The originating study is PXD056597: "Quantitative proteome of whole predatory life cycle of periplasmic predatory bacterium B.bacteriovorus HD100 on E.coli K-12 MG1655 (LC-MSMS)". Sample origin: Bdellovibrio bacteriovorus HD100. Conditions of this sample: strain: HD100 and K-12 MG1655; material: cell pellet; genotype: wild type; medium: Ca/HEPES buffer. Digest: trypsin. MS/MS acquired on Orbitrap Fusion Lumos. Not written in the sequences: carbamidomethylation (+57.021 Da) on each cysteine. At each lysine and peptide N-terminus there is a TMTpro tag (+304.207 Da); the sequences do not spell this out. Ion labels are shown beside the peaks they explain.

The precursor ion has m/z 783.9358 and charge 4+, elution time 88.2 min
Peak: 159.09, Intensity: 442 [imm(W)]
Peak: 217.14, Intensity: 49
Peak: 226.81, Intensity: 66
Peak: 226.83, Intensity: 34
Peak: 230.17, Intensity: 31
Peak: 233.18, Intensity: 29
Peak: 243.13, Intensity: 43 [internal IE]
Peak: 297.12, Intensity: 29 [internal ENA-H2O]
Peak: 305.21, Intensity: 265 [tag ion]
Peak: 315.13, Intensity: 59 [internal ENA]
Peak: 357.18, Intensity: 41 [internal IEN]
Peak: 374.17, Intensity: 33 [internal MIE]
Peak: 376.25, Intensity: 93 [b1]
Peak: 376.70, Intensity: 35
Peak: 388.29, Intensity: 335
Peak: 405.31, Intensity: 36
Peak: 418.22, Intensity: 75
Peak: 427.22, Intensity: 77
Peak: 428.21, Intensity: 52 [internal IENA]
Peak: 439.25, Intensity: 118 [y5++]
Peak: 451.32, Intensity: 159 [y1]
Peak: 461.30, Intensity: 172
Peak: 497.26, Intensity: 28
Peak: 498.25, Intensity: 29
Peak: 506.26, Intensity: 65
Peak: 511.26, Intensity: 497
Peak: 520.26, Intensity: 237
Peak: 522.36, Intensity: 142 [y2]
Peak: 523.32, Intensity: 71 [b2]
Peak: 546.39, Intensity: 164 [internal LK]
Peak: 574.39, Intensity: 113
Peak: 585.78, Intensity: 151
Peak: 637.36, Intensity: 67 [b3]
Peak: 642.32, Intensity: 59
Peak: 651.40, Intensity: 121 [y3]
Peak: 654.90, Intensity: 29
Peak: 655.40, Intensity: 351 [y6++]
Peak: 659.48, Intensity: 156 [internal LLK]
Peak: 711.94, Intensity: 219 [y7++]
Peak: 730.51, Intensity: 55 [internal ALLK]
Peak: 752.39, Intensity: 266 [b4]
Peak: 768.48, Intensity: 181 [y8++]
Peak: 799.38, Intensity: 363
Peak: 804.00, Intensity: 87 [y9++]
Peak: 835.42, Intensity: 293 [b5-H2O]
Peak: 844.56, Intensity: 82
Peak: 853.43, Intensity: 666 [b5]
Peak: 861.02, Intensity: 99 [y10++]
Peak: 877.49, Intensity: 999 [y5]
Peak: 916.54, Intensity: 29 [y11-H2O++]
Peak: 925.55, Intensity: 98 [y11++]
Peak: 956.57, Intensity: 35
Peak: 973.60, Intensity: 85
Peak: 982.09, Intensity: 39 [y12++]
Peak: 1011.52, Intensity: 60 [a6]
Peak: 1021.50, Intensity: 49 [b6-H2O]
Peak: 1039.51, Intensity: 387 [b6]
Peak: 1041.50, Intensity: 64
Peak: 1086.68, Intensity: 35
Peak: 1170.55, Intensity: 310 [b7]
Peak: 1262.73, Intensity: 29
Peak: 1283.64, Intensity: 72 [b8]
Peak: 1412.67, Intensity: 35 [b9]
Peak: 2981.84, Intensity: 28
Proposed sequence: AFNDTWMIENALLKPEEAK
Conf.: 0.99
PTMs: only the fixed ones | Chemical formula: C124[13C]21H229N27[15N]6O40S | Precursor error: -0.2 ppm | Matched intensity: 69% | Backbone bonds with an ion: 17 of 18 | Protein: Cystathionine beta-synthase (Bd3796, Q6MGX3) | Location: 312-330 | Organism: Bdellovibrio bacteriovorus